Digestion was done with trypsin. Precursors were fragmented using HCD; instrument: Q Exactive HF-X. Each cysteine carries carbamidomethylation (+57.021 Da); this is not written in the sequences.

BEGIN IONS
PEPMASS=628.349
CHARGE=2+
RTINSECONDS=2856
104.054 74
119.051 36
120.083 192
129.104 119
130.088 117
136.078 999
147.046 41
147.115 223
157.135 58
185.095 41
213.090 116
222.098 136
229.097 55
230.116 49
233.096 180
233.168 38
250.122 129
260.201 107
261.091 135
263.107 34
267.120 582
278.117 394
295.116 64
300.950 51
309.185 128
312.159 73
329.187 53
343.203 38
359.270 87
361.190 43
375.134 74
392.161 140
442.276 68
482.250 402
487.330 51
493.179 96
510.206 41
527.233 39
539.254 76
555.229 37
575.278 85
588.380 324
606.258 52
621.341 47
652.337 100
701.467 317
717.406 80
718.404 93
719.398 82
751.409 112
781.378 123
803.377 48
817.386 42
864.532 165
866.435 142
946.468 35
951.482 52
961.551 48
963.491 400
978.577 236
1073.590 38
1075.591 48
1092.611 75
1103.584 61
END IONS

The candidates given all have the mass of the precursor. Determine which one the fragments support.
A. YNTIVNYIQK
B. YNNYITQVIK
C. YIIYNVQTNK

Candidate B: YNNYITQVIK. Looking at matched b and y ions, we get 4 for A, 12 for B and 3 for C.

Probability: 99%
Annotated peaks: 136.078 = immonium Y, 278.117 = b2, 588.380 = y5, 701.467 = y6, 978.577 = y8, 147.115 = y1, 864.532 = y7, 392.161 = b3, 261.091 = b2-NH3, 250.122 = a2, 129.104 = y1-H2O, 130.088 = y1-NH3, 260.201 = y2, 359.270 = y3, 1092.611 = y9, 375.134 = b3-NH3, 442.276 = ITQV internal, 229.097 = NN internal, 329.187 = TQV internal, 487.330 = y4, 230.116 = TQ internal, 961.551 = y8-NH3, 1075.591 = y9-NH3, 527.233 = a4, 343.203 = ITQ internal, 555.229 = b4
Likely co-fragmented peptide: MYPDVLNYDK, charge 2, m/z 629.30; its peaks: 295.116 = b2, 539.254 = y4, 652.337 = y5, 751.409 = y6, 866.435 = y7, 963.491 = y8